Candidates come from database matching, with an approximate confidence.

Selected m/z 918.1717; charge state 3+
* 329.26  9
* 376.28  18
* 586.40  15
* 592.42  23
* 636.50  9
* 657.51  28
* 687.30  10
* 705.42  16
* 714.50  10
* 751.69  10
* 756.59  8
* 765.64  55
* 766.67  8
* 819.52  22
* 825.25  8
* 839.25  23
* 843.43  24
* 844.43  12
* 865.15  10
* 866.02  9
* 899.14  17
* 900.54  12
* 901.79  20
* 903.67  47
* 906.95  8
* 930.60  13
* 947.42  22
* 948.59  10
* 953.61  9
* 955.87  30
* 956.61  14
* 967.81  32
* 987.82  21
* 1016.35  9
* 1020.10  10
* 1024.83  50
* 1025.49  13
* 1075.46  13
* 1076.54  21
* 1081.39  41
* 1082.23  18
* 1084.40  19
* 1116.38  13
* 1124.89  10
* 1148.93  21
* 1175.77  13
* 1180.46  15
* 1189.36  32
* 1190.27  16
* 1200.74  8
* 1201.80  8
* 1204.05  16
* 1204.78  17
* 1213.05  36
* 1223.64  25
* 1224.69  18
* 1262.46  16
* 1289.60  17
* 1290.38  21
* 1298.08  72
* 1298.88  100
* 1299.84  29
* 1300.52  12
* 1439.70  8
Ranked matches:
1. [TMT6plex]-VQEQELK[TMT6plex]SEFEQNLSEK[TMT6plex] - confident, 99%
Mods: a TMT 6/10/11-plex tag on the N-terminus, a TMT 6/10/11-plex tag on K7 and a TMT 6/10/11-plex tag on K17
Molecular formula: C112[13C]12H201N26[15N]3O40
Mass error: +1.2 ppm
Cleavages seen: 15 of 16
Precursor neutral mass: 2751.493 Da
Order not shown by the fragments: S8-E9
Labelled peaks: 329.26 is b1, 376.28 is y1, 586.40 is b3, 592.42 is y3, 657.51 is b7^2+, 705.42 is y4, 714.50 is b4, 756.59 is b9-18^2+, 765.64 is b9^2+, 819.52 is y5, 825.25 is b5-18, 839.25 is b10^2+, 843.43 is b5, 844.43 is b5 isotope, 899.14 is y11^2+, 903.67 is b11^2+, 947.42 is y6, 948.59 is y6 isotope, 955.87 is y12^2+, 956.61 is b6, 967.81 is b12^2+, 1020.10 is y13^2+, 1024.83 is b13^2+, 1076.54 is y7, 1081.39 is b14^2+, 1084.40 is y14^2+, 1124.89 is b15^2+, 1148.93 is y15^2+, 1189.36 is b16^2+, 1213.05 is y16^2+, 1223.64 is y8, 1224.69 is y8 isotope, 1439.70 is y10

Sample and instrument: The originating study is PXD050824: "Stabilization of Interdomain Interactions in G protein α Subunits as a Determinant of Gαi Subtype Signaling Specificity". The sample originates from Homo sapiens. Digestion: trypsin. Tandem mass spectra were obtained on Orbitrap Fusion by means of CID fragmentation. The fragment scans are low resolution (about ±0.5 m/z).